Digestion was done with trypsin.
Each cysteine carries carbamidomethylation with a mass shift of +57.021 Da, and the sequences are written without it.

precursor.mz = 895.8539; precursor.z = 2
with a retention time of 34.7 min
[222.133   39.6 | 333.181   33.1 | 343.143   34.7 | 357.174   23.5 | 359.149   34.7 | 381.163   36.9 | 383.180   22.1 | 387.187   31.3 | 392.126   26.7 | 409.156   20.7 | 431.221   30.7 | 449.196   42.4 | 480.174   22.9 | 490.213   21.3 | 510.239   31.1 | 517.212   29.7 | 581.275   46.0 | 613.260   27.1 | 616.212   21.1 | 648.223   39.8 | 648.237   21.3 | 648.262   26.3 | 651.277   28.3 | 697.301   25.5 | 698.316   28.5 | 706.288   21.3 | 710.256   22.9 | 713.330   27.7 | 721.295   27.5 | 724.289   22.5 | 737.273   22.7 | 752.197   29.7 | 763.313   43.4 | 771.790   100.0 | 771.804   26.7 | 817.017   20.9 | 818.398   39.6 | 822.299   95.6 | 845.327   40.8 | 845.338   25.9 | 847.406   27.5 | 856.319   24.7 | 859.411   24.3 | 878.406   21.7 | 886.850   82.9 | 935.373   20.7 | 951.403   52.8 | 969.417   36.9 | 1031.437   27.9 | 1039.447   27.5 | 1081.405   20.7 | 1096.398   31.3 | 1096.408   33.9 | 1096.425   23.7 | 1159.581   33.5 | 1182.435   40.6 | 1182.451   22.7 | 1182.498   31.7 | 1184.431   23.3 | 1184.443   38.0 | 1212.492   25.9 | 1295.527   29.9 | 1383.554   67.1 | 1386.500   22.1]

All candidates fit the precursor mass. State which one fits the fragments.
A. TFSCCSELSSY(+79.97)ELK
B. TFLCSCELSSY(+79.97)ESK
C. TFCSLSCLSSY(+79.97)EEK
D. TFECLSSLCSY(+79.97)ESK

C
Ion matches (b and y): 4 for A, 3 for B, 12 for C and 3 for D.

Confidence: almost certain
What each peak is:
381.16: a3
387.19: y3-H2O
409.16: b3
648.22: y4
648.26: y10 2+
771.79: y12 2+
822.30: y6
845.33: y13 2+
856.32: b7
886.85: p-H2O 2+
935.37: y7
951.40: b8-H2O
969.42: b8
1182.44: y9
1295.53: y10
1386.50: b11